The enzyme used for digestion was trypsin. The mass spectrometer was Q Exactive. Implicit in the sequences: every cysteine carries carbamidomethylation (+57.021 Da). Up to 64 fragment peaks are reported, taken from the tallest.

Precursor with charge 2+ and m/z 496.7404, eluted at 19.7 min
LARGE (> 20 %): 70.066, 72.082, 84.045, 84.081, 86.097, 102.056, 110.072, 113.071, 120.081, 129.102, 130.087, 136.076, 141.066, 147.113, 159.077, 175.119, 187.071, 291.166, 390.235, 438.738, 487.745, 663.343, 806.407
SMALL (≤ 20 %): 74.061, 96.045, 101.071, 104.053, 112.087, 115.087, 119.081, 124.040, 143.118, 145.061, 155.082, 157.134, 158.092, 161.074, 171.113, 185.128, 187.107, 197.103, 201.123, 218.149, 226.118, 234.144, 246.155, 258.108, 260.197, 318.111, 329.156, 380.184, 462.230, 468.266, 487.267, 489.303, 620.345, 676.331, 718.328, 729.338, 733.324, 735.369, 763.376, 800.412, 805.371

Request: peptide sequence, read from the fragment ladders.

In neutral form, the 2+ precursor at m/z 496.7404 has a mass of 991.466 Da.

Starting from water plus a proton (19.018), the y series reads from the C-terminus:
y1 147.113: +128.095 = K
y2 234.144: +87.031 = S
y3 291.166: +57.022 = G
y4 390.235: +99.069 = V
y5 489.303: +99.068 = V
y6 620.345: +131.042 = M
y7 735.369: +115.024 = D
y8 806.407: +71.038 = A
Step from the final y ion to the whole peptide (MH+): 186.07 = possibly W, or A + D, or E + G

b series, N-terminal residue first, counted from a proton (1.007):
b ion 187.071: +186.064 = possibly W, or A + D, or E + G
b ion 258.108: +71.037 = A

These steps get as far as [gap 186.064]ADMVVGSK, leaving the gaps open.

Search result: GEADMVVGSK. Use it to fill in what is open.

GE accounts for the 186.064 gap (calc. 186.064).
Calculated mass 991.464 Da; observed 991.466 Da.

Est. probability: 99%
Marked peaks: y1+ (147.113); y2+ (234.144); y3+ (291.166); y4+ (390.235); y5+ (489.303); y6+ (620.345); y7+ (735.369); y8+ (806.407); b2+ (187.071); b3+ (258.108); y1-H2O+ (129.102); y1-NH3+ (130.087); a2+ (159.077); int. ADM (318.111); imm V (72.082); imm E-H2O (84.045); imm K-NH3 (84.081); imm E (102.056); imm M (104.053)